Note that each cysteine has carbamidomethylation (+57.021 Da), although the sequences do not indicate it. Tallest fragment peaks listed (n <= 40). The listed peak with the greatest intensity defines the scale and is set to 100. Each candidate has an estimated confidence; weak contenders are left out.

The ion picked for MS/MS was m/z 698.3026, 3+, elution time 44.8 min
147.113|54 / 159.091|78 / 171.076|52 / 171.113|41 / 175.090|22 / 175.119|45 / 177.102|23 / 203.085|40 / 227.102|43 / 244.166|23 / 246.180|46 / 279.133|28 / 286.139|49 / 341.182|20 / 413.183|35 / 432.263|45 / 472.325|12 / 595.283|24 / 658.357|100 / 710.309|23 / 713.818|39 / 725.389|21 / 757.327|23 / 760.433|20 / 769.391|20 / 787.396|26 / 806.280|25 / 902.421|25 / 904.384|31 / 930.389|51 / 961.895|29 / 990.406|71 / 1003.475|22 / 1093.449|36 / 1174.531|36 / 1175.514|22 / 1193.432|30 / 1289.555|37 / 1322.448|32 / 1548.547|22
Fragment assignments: 147.113 (y1 +K) | 246.180 (y2 +V) | 432.263 (y3 +W) | 658.357 (y5 +PE) | 787.396 (y6 +E) | 902.421 (y7 +D) | 1003.475 (y8 +T) | 1174.531 (y10 +GN) | 1289.555 (y11 +D) | 713.818 (y12++ +H) | 757.327 (y13++ +S) | 904.384 (y15++ +MY) | 961.895 (y16++ +D) | 990.406 (y17++ +G) | 171.113 (b2 +IG) | 286.139 (b3 +D) | 769.391 (y6-H2O) | 227.102 (int EP) | 413.183 (int PEW) | 159.091 (imm. W)
Leading candidate: IGDMYSHDGNTDEPEWVK 99%
Modified residues: none | Molecular formula: C90H129N23O33S | Calculated mass: 2091.8844 Da | Share of listed intensity explained: 60% | Backbone bonds with an ion: 14 of 17 | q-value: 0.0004 | Protein: Calumenin (CALU, O43852) | Protein's organism: Homo sapiens | Neutral mass: 2091.886 Da | Peptide ends: one end was not made by the enzyme

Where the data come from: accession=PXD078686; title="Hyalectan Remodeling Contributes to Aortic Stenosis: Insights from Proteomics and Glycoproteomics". The sample derives from Homo sapiens. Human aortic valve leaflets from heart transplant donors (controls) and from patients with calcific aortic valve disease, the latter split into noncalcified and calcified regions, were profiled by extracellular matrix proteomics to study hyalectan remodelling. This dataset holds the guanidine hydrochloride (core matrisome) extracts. Enzyme: trypsin. Precursors were fragmented using HCD; instrument: Q Exactive HF.